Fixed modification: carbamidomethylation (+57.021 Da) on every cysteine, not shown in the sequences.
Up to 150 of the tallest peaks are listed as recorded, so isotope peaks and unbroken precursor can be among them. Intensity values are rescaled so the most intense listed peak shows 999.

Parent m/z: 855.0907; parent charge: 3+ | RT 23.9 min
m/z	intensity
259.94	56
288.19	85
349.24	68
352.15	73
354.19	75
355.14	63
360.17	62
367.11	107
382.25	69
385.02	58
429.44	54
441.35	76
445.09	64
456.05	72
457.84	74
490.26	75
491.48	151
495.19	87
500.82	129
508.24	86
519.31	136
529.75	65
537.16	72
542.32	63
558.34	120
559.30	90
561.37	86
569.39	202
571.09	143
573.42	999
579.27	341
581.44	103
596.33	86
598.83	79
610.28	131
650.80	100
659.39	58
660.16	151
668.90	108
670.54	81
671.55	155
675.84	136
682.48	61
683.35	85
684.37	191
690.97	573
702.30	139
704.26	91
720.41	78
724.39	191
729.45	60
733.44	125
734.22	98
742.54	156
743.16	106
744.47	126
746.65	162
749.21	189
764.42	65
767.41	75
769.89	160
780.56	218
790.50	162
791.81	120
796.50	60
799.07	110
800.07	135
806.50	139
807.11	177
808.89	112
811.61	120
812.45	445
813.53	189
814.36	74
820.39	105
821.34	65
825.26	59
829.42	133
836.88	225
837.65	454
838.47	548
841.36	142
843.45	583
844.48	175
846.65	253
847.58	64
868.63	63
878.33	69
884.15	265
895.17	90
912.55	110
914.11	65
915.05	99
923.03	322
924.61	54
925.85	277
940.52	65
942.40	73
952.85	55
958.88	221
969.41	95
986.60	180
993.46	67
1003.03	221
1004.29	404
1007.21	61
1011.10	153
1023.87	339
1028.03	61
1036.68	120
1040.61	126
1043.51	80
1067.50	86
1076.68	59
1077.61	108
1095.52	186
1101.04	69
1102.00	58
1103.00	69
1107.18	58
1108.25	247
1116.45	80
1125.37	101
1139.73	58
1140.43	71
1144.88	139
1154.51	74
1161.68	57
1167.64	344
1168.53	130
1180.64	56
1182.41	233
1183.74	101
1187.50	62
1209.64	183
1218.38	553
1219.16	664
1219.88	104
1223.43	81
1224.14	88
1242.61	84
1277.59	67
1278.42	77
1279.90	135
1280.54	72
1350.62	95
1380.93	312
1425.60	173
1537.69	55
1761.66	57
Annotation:
- y12^2, 690.97
- y21^2, 1218.38
- y21^3, 812.45
- y20^2, 1167.64
- y16^2, 923.03
- y12, 1380.93
- y17^2, 1003.03
- b17^2, 958.88
- b6-NH3 or y18^3, 702.30
- y4, 519.31
- y8, 1040.61
- y7, 912.55
- y14^2, 799.07
- b7, 820.39
- b16^2, 895.17
- y19^2, 1103.00
- b7+i, 821.34
- b5-NH3, 542.32
- b6^2, 360.17
- y9, 1139.73
- b20^2, 1180.64
Best match: KTETVCTFTDGALVQHQKWEGK, very strong
Formula: C112H175N31O36S | Calculated mass: 2562.2537 Da | Precursor mass error: -1.3 ppm | Explained intensity: 19% | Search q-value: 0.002 | Precursor neutral mass: 2562.250 Da | Order not fixed by the main ion series: T4-V5, T9-D10, G11-L13, W19-E20, G21-K22

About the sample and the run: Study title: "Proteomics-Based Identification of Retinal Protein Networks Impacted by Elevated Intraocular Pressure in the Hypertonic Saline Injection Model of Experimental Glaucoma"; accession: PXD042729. Sample source (organism): Rattus norvegicus. Conditions of this sample: strain: Brown Norway; material: retina; health: ocular hypertension; treatment: hypertonic saline episcleral vein injection; time: 3 weeks after ocular hypertension. Proteins were subjected to digestion with trypsin. Data were collected on LTQ Orbitrap Velos. Fragment masses are of low resolution, good to about 0.5 m/z.